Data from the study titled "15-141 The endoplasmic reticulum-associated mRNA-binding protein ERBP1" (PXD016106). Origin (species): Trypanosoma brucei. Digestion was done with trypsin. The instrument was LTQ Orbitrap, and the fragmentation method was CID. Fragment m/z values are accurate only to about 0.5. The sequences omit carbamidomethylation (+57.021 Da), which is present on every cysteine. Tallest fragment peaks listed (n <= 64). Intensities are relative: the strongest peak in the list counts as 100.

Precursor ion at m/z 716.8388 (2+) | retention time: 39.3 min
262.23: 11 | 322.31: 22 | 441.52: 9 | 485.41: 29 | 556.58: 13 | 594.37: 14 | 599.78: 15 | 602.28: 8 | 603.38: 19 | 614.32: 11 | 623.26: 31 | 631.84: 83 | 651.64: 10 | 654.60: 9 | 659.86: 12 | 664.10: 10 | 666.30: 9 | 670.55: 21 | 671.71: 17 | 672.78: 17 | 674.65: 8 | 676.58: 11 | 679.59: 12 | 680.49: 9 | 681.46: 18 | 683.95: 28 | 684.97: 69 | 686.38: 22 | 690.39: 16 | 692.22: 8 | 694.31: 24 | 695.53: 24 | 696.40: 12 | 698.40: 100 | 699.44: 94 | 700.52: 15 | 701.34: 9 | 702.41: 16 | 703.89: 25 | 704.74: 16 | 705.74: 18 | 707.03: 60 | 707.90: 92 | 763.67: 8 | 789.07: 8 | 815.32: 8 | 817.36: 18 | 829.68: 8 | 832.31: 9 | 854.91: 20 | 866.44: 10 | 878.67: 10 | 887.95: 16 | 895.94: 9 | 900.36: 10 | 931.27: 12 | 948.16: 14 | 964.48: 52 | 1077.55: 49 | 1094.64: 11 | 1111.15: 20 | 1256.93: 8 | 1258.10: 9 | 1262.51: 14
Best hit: AVGQLM[Oxidation]M[Oxidation]NAYFR
Chance of being right: 99%
PTMs: oxidation on M6 and oxidation on M7 | Formula: C62H97N17O18S2 | Precursor mass error: -0.6 ppm | Explained intensity: 30% | From protein: Uncharacterized protein (Tb06.30P15.340, Q586I0) | Residues: 154-165
Interpreted peaks: y2 (322.31); y3 (485.41); y9++ (603.38); y10++ (631.84); y5 (670.55); y11++ (681.46); precursor-H2O++ (707.90); y6 (817.36); y7 (964.48); y8 (1077.55); y10 (1262.51)